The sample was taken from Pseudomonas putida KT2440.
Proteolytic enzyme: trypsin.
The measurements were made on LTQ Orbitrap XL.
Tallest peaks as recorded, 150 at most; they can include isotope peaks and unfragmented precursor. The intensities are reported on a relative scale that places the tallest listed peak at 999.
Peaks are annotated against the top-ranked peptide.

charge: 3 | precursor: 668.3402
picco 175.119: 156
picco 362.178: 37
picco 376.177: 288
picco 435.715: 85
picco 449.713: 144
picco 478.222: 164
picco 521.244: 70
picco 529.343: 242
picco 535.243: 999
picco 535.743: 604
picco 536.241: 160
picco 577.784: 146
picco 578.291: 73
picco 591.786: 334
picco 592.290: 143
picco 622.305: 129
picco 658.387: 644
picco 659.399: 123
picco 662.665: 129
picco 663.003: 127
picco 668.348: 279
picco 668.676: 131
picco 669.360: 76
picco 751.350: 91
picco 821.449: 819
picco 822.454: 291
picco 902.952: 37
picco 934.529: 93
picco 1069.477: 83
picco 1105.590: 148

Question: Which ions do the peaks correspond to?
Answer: y1 = 175.119, y4 = 529.343, y5 = 658.387, y6 = 821.449, y7 = 934.529, y9 = 1105.590, b5 = 622.305, b6 = 751.350, b6++ = 376.177, b7++ = 449.713, b8++ = 478.222, b9 = 1069.477, b9++ = 535.243, b10++ = 591.786, parent-NH3+++ = 662.665, b9++ M+1 = 535.743, b9++ M+2 = 536.241, b10++ M+1 = 592.290, parent-NH3+++ M+1 = 663.003, y6 M+1 = 822.454

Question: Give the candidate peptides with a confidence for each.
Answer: AQERHEFGNLYEQLLR (firm)

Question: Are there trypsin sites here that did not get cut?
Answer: Yes, 1; the enzyme did not cut after R4.

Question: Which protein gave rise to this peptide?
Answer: site-specific DNA-methyltransferase (adenine-specific) (hsdM, Q88DS8), residues 138 to 153.